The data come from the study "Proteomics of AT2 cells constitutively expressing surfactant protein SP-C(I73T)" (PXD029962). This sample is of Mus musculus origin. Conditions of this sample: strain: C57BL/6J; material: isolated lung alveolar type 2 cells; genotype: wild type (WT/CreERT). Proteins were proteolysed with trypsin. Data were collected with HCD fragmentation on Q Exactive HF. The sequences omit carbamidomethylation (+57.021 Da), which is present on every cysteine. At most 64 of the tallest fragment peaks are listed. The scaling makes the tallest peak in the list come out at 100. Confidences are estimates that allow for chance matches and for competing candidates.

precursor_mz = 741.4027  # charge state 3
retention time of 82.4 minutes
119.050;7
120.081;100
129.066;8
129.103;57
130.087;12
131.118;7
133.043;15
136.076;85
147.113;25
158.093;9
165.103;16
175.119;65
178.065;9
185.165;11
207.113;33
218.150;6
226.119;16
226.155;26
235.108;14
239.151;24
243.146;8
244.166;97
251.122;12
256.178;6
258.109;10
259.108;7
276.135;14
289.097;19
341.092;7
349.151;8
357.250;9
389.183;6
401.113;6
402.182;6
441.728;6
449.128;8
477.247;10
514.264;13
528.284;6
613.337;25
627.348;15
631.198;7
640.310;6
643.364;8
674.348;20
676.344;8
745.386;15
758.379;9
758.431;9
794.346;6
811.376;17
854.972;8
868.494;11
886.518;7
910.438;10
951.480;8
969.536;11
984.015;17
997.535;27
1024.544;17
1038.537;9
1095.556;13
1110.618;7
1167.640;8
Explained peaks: 175.119 y1 | 997.535 b8 | 613.337 y12++ | 239.151 b2-NH3 | 674.348 y6 | 1024.544 b19++ | 984.015 y18++ | 745.386 y7 | 627.348 b5 | 1095.556 y11-NH3 | 514.264 b4 | 969.536 a8 | 868.494 b7 | 158.093 y1-NH3 | 1038.537 y10-NH3 | 854.972 y16++ | 1167.640 b10 | 1110.618 b9 | 256.178 b2 | 528.284 y10++
Rank 1: VREELIQELGPGRAPSLSDR, confident, 99%
Modifications: none; Monoisotopic mass: 2221.1815 Da; Mass error: +2.1 ppm; Bond coverage: 10 of 19; Protein: Cytochrome P450 2S1 (Cyp2s1, Q9DBX6); Location: 329-348; Precursor neutral mass: 2221.186 Da; Order taken from the database: V1-R2, I6-Q7, P11-R13, P15-D19